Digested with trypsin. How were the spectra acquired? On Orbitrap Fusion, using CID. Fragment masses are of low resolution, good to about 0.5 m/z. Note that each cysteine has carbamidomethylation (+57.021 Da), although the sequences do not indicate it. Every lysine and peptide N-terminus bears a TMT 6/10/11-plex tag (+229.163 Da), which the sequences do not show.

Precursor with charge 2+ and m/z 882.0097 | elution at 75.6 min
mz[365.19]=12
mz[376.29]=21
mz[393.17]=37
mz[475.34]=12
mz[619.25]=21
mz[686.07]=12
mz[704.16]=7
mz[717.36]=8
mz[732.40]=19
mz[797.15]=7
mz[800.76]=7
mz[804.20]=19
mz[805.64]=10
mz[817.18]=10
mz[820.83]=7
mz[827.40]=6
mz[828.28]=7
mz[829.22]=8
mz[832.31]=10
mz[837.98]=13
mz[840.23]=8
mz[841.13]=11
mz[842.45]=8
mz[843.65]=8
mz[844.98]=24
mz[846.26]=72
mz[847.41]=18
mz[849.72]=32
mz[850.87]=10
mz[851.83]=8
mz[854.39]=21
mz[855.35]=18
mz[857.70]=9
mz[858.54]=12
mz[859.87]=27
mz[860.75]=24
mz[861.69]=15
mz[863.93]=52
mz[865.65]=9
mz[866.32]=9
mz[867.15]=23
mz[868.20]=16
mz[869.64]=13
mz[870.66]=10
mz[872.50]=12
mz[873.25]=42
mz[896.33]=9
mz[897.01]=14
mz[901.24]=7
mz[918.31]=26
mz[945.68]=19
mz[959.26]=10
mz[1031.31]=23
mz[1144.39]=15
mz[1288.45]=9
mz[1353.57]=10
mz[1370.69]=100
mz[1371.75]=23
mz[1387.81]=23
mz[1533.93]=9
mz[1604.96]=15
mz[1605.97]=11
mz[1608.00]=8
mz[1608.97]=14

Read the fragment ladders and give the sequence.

Charge 2+ and m/z 882.0097 put the neutral mass of the precursor at 1762.005 Da.

y-ion ladder, read starting at the C-terminus, from H2O plus a proton (19.018):
y1 376.29: +357.27 = K(+229.16)
y2 475.34: +99.05 = V
y4 717.36: +242.02 = maybe E + L/I, or N + Q; order not shown
y5 804.20: +86.84 = S
y6 918.31: +114.11 = N
y7 1031.31: +113.00 = L/I
y8 1144.39: +113.08 = L/I
y10 1370.69: +226.30 = maybe E + P, or L/I + L/I; order not shown
Last y -> MH+ (whole peptide): 392.32 = Y with the terminal +229.16

The b series goes from the N-terminus, and its starting value is a proton (1.007):
b1 393.17: +392.16 = Y with the terminal +229.16
b3 619.25: +226.08 = maybe E + P, or L/I + L/I; order not shown
b4 732.40: +113.15 = L/I
b 1288.45: +556.05 = an unread stretch
b 1387.81: +99.36 = V
Going from the last b ion to the whole peptide (MH+ minus water): 357.19 = K(+229.16)

Result: Y{226.08}LLNS{242.02}VK, incomplete where a mass is shown. Any L could be I.

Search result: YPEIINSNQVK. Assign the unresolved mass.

226.08 = PE (calculated 226.095)
242.02 = NQ (calculated 242.102)
The whole peptide comes to 1762.003 Da, against 1762.005 measured.

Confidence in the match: 0.99
Identified fragments: 376.29 [y1], 475.34 [y2], 717.36 [y4], 804.20 [y5], 918.31 [y6], 1031.31 [y7], 1144.39 [y8], 1370.69 [y10], 686.07 [y10^2], 393.17 [b1], 619.25 [b3], 732.40 [b4], 1288.45 [b9], 1387.81 [b10], 901.24 [y6-NH3], 827.40 [b5-H2O], 365.19 [a1], 704.16 [a4], 873.25 [prec-H2O^2], 1371.75 [y10 M+1]